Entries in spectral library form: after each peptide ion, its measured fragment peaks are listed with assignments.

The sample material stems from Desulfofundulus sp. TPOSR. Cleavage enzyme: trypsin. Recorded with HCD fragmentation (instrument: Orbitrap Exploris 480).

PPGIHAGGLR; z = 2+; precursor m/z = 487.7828
104.054,0.112;110.072,0.099 immonium H;120.082,0.076;126.056,0.052;129.103,0.237;136.076,0.099;143.119,0.045;155.082,0.070 internal PG;156.078,0.040;175.120,0.106 y1;
189.070,0.038;195.114,0.041 b2;249.162,0.036;257.128,0.031;305.677,0.125 y6^2+;337.227,0.041;341.147,0.032;390.730,0.067 y8^2+;402.246,0.086 y4;405.228,0.031 internal PGIH;
439.256,1.000 y9^2+;444.248,0.069;473.287,0.150 y5;474.285,0.042;478.778,0.063 prec-H2O^2+;479.272,0.041 prec-NH3^2+;505.276,0.034;506.286,0.049;524.269,0.077;594.303,0.049;
610.345,0.237 y6;618.365,0.040;723.433,0.035 y7;740.396,0.033;780.451,0.185 y8;822.419,0.043;875.502,0.068;877.505,0.346 y9;933.354,0.040;934.341,0.031
Assignment confidence: firm, 99%

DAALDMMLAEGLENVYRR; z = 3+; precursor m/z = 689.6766
100.609,0.020;104.054,0.017 immonium M;120.082,0.032;129.103,0.019;141.067,0.025;157.134,0.087 internal AL-CO;159.077,0.377 a2;175.120,0.058 y1;185.130,0.029 internal AL;187.072,0.551 b2;
213.088,0.068;258.110,0.456 b3;272.172,0.018;300.157,0.051 internal ALD;360.161,0.017 internal LDM;371.193,0.031 b4;378.118,0.032 internal DMM;486.229,0.017;503.774,0.087 y8^2+;568.303,0.029 y9^2+;
576.340,0.019;603.818,0.126 y10^2+;660.361,0.212 y11^2+;707.405,0.019 y5;725.880,0.235 y12^2+;791.401,0.448 y13^2+;839.918,0.023 y14-H2O^2+;840.903,0.026;848.917,1.000 y14^2+;849.625,0.031;
896.946,0.029 y15-NH3^2+;905.459,0.562 y15^2+;933.476,0.022;940.978,0.371 y16^2+;981.991,0.033;989.521,0.044 y8-NH3;1001.549,0.030;1118.572,0.031 y9-NH3;1189.601,0.048 y10-NH3;1302.707,0.028
Assignment confidence: firm, 99%

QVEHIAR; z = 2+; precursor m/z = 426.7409
101.072,0.044 a1;102.056,0.076 immonium E;110.072,0.157 immonium H;112.088,0.029 immonium R-NH3;129.103,0.042;136.076,0.040;175.120,0.222 y1;181.099,0.033;182.130,0.196;183.114,0.227;
200.140,0.211 a2;210.125,0.101 b2-H2O;211.109,0.032 b2-NH3;228.137,0.053 b2;246.157,0.245 y2;248.655,0.241 y4^2+;249.100,0.035 internal EH-H2O;267.111,0.043 internal EH;304.172,0.111 y5-H2O^2+;313.177,0.045 y5^2+;
333.167,0.037;339.168,0.062 b3-H2O;359.242,0.268 y3;362.710,0.040 y6^2+;398.290,0.055;408.730,0.036;409.221,0.089;417.735,0.853 prec-H2O^2+;418.229,1.000 prec-NH3^2+;449.217,0.099;
476.225,0.029 b4-H2O;477.212,0.161 b4-NH3;496.301,0.369 y4;499.246,0.083;534.766,0.051;590.300,0.062 b5-NH3;607.332,0.063;625.345,0.635 y5;661.343,0.036;724.418,0.073 y6
Assignment confidence: firm, 99%

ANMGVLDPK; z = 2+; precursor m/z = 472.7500
102.056,0.042;104.054,0.060 immonium M;129.103,0.150 y1-H2O;141.067,0.097;143.119,0.187;147.114,0.088 y1;157.134,0.131;169.062,0.162 b2-NH3;170.095,0.044;173.129,0.201;
175.121,0.091;185.131,0.070;186.088,0.439 b2;187.073,0.049;201.126,0.071;226.157,0.105 y2-H2O;244.097,0.046;244.167,1.000 y2;246.094,0.043 internal NM;258.178,0.057;
260.200,0.040;300.157,0.042;357.126,0.161 b4-NH3;359.198,0.076 y3;415.746,0.052;429.726,0.040;456.262,0.047;516.259,0.063;542.770,0.121;571.354,0.087 y5;
573.345,0.072;628.371,0.359 y6;644.381,0.071;659.377,0.122;701.340,0.076 b7;745.386,0.047;758.454,0.045;758.850,0.080;759.411,0.468 y7;830.442,0.139
Assignment confidence: firm, 99%